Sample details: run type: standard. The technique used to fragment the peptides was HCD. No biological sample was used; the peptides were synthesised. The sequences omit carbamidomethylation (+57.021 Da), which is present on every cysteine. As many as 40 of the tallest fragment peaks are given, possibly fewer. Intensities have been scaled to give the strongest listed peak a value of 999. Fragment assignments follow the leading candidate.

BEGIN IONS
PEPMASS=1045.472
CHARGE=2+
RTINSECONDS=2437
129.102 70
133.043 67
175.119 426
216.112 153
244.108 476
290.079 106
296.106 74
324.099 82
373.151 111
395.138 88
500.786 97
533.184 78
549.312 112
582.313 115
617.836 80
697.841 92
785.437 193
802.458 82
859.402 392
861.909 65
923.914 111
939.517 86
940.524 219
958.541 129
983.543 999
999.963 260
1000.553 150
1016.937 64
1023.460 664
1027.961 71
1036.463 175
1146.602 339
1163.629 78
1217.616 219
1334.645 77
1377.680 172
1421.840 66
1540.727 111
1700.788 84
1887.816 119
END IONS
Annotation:
175.119  y1
549.312  y4
802.458  y6
1000.553  y8
500.786  y8^2
1163.629  y9
582.313  y9^2
617.836  y10^2
697.841  y11^2
859.402  y13^2
923.914  y14^2
244.108  b2
373.151  b3
533.184  b4
785.437  y6-NH3
983.543  y8-NH3
1146.602  y9-NH3
1377.680  y11-NH3
1540.727  y12-NH3
1700.788  y13-NH3
216.112  a2
1036.463  precursor-H2O^2
290.079  EC internal
296.106  CY-CO internal
324.099  CY internal
395.138  YCA internal
133.043  imm C(cam)
Ranked matches:
1) GWECYCAYPTPRFNLR (secure)
Modifications: only the fixed ones
Intensity explained: 70%
Bonds covered: 10 of 15
Neutral mass: 2088.929 Da
Residues whose order the peaks leave open: G1-W2, P9-T10, P11-R12, F13-L15